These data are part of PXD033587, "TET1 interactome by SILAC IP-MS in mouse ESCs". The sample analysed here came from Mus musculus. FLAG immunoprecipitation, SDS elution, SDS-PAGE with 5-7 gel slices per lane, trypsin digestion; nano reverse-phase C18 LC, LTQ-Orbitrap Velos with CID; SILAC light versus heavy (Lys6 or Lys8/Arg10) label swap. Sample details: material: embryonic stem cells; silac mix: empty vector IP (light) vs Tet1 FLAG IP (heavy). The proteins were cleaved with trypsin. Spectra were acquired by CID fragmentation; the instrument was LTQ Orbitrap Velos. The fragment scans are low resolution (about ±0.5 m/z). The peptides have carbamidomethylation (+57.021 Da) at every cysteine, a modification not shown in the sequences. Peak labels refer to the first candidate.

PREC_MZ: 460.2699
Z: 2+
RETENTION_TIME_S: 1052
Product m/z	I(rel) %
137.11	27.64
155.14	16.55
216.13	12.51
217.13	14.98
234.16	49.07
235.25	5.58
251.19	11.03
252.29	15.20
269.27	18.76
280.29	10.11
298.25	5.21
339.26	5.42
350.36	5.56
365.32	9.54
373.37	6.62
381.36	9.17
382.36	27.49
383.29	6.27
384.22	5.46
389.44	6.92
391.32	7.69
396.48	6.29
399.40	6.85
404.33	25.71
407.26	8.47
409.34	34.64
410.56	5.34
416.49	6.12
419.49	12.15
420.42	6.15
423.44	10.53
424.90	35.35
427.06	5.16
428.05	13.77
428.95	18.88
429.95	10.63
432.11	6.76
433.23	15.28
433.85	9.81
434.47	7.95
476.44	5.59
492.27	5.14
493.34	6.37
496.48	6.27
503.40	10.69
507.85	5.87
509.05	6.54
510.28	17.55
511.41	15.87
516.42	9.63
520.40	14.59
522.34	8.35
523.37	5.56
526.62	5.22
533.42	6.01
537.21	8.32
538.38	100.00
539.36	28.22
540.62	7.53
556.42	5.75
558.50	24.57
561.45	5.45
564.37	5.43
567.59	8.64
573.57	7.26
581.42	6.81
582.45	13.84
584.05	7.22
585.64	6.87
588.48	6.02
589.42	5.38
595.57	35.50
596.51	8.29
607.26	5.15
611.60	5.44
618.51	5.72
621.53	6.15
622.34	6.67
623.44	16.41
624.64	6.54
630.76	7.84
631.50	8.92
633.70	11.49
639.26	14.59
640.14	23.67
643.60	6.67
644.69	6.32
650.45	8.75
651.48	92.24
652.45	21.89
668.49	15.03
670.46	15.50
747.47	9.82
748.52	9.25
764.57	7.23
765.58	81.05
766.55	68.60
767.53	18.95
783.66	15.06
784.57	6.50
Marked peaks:
155.14	y1
252.29	a2
269.27	y2
280.29	b2
365.32	y3-NH3
381.36	a3
382.36	y3
383.29	y3 iso1
391.32	b3-H2O
409.34	b3
493.34	y4-H2O
511.41	y4
520.40	b4-H2O
538.38	b4
539.36	b4 iso1
623.44	y5-NH3 or a5
651.48	b5
652.45	b5 iso1
747.47	b6-H2O
765.58	b6
Likeliest peptide: R[+10.0083]IEELNK[+8.0142]
Estimated confidence: 0.99
Modified residues: a heavy SILAC label on R1 and a heavy SILAC label on K7 | Monoisotopic mass: 918.5253 Da | Backbone bonds with an ion: 5 of 6 | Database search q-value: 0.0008 | Precursor neutral mass: 918.525 Da